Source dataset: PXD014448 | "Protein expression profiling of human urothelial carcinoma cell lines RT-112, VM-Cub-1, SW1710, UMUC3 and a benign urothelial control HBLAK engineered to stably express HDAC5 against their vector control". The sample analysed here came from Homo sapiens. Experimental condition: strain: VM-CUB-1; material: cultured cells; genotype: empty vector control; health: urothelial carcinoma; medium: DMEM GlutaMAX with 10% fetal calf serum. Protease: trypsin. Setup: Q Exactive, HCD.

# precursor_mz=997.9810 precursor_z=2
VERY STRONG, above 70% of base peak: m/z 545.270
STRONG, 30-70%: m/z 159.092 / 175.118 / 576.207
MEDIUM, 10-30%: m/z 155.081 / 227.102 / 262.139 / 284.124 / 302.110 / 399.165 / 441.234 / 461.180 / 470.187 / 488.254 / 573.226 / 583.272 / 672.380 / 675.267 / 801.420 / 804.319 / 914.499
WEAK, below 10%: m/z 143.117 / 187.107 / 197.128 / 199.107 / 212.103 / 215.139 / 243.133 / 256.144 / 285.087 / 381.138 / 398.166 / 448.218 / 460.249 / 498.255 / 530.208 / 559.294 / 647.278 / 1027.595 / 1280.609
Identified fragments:
y2	262.139
y3	448.218
y4	545.270
b3	461.180
b4	576.207
b6	804.319
EL-28 internal	215.139
EL internal	243.133
WD internal	302.110
PWD internal	399.165
imm W	159.092
Peptide: (-17.03)-QYWDVELGVTYIPWDK
Reliability: highly likely
Other contenders: none in contention
PTMs: cyclisation to pyroglutamate on the N-terminus; Formula: C97H131N19O27; Bonds covered: 6 of 15; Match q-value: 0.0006; Taxon: Homo sapiens; Observed mass: 1993.947 Da; Residues whose order the peaks leave open: Q1-W3, V5-E6, L7-I12, D15-K16